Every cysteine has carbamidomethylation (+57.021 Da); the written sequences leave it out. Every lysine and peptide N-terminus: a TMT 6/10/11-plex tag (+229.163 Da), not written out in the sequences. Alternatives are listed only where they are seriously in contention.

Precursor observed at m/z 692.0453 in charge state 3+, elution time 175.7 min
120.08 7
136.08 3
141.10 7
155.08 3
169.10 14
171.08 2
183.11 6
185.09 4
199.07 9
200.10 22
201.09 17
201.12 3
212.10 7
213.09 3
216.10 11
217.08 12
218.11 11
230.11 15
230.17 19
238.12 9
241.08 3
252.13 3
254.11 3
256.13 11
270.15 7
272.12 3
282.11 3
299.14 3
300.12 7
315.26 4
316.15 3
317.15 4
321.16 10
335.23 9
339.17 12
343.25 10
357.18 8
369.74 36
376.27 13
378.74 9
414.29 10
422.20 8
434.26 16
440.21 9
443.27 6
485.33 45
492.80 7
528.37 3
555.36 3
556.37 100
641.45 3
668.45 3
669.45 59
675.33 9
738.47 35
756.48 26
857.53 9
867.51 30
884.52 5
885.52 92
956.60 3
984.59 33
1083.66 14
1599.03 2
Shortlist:
#1 LAAAISEVVSQTPASTTQA (99%)
Formula: C86[13C]4H153N22[15N]O32 | Monoisotopic mass: 2073.1157 Da | Intensity explained: 78% | Backbone bonds with an ion: 11 of 18 | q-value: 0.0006 | Protein: Calpastatin (CAST, P20810) | Location: 535-553 | Taxon: Homo sapiens | Measured neutral mass: 2073.114 Da | Specificity: one end was not made by the enzyme | Order taken from the database: S10-T12, P13-T17, Q18-A19
Fragment matches:
556.37  b4
885.52  b7
669.45  b5
485.33  b3
738.47  b6-H2O
984.59  b8
867.51  b7-H2O
756.48  b6
200.10  y2-H2O
230.17  cleaved tag
201.09  y2-NH3
230.11  int(QT)
1083.66  b9
169.10  int(PA)
217.08  int(SE)
256.13  int(PAS)
216.10  int(SQ)
218.11  y2
343.25  b1
414.29  b2
857.53  a7
199.07  int(SE-H2O)
238.12  int(PAS-H2O)
675.33  y7
357.18  int(TPAS)
141.10  int(PA-CO)
270.15  int(TPA)
212.10  int(QT-H2O)
183.11  int(IS-H2O)
317.15  int(SQT)
315.26  a1
201.12  int(IS)
956.60  a8
299.14  int(SQT-H2O)
316.15  int(SEV)
252.13  int(TPA-H2O)
641.45  a5
528.37  a4

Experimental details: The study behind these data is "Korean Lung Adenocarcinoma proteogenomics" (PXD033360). The sample was sourced from Homo sapiens. The peptides result from digestion with trypsin. Instrument = Q Exactive; fragmentation = HCD.